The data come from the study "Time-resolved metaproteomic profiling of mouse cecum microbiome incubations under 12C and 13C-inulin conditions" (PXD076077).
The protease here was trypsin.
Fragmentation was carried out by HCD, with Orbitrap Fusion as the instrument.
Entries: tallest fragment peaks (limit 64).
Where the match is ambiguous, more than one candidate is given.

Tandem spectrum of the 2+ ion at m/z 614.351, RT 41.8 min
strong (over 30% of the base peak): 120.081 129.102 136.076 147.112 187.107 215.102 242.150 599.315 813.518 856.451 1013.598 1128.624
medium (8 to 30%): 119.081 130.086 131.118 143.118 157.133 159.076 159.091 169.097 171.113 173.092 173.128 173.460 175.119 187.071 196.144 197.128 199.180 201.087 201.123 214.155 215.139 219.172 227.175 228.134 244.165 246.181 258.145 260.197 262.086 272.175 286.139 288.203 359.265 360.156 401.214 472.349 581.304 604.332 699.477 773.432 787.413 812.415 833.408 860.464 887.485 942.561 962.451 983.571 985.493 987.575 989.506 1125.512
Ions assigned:
129.102 y1-H2O
130.086 y1-NH3
147.112 y1
187.107 a2
215.102 b2
246.181 y2
258.145 a3
286.139 b3
359.265 y3
472.349 y4
699.477 y6
813.518 y7
942.561 y8
1013.598 y9
1128.624 y10
Likeliest peptide: VDAENNLLLVK - 0.99
PTMs: none
Molecular formula: C54H94N14O18
Order taken from the database: N6-L7